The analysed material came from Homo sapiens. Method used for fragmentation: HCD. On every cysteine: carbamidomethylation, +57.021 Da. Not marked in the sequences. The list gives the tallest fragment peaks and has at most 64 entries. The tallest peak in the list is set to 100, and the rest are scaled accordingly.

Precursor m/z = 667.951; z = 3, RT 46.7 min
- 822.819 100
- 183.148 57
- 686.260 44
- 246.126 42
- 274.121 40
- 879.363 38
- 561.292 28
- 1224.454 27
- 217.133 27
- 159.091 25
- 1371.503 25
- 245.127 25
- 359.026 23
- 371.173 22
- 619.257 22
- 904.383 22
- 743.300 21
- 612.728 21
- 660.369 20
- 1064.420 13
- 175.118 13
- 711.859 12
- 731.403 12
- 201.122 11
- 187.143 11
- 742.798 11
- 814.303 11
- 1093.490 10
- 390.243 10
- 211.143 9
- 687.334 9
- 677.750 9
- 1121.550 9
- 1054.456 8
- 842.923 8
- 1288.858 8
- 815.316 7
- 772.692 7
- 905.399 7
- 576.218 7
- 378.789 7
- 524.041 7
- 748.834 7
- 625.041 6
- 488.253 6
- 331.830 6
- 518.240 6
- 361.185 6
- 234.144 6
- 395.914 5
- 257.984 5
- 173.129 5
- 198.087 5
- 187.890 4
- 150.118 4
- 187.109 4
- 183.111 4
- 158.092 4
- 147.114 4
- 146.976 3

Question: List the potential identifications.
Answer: FPICIFCCGCCHRSK (0.99)

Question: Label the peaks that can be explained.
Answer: 147.114 [y1] | 183.148 [internal PI-CO] | 211.143 [internal PI] | 217.133 [a2] | 234.144 [y2] | 245.127 [b2] | 246.126 [internal IC-CO] | 274.121 [internal IC] | 371.173 [internal PIC] | 390.243 [y3] | 518.240 [b4] | 612.728 [y9(2+)] | 677.750 [y10-NH3(2+)] | 686.260 [y10(2+)] | 687.334 [y5] | 742.798 [y11(2+)] | 814.303 [y12-NH3(2+)] | 822.819 [y12(2+)] | 879.363 [y13(2+)] | 904.383 [y7] | 1064.420 [y8] | 1224.454 [y9] | 1371.503 [y10]

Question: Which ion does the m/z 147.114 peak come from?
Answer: That peak, m/z 147.114, is y1: the last residue (K), charge 1+.

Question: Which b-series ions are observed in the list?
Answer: b2 and b4.

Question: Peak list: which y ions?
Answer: y1, y2, y3, y5, y7, y8, y9, y10, y11, y12 and y13.

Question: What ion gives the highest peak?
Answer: The peak at m/z 822.819 is the ion y12(2+), which here means the last 12 residues (CIFCCGCCHRSK), charge 2+.